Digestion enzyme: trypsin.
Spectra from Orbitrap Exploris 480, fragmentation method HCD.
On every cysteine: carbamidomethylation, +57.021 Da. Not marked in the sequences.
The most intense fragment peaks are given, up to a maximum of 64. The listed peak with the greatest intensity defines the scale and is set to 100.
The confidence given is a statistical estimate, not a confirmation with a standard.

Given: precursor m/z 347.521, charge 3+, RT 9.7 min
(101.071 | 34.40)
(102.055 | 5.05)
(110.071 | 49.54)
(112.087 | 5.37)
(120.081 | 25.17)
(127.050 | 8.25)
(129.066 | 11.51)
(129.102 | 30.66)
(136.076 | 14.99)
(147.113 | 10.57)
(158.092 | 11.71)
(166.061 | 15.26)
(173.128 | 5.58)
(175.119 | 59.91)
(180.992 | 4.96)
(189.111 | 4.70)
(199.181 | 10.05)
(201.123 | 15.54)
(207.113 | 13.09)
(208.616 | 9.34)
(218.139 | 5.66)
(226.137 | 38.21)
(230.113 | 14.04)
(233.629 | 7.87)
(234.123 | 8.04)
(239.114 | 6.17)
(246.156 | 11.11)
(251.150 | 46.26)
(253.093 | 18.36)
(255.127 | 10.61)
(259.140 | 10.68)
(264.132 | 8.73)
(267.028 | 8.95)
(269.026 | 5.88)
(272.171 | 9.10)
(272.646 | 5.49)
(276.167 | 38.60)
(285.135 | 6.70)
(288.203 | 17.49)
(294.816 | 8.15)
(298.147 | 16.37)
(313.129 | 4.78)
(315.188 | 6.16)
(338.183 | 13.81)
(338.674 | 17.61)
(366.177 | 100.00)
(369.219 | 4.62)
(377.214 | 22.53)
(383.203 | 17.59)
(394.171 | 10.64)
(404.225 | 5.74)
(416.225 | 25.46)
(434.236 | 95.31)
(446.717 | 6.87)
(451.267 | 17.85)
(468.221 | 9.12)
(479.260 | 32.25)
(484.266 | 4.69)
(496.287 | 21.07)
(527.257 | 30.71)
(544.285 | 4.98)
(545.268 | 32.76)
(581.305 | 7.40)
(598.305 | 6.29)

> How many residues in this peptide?
9 residues in total.

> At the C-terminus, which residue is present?
Arginine, i.e. R.

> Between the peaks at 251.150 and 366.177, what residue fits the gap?
The distance between the peaks is 115.027, which fits the residue mass of aspartate (D), 115.027.

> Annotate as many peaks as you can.
175.12 y1 +R; 276.17 y2 +T; 377.21 y3 +T; 189.11 y3(2+); 434.24 y4 +G; 251.15 b2 +IH; 366.18 b3 +D; 479.26 b4 +I; 158.09 y1-17; 259.14 y2-17; 416.23 y4-18; 208.62 y4-18(2+); 544.29 y5-18; 545.27 y5-17; 272.65 y5-18(2+); 338.18 a3; 451.27 a4; 253.09 HD internal; 101.07 Q immonium; 110.07 H immonium; 112.09 R-17 immonium

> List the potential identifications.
{"IHDIQGTTR": 0.99}

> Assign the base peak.
The annotation at m/z 366.177 is b3, which stands for the first 3 residues (IHD), charge 1+.

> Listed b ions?
b2, b3 and b4.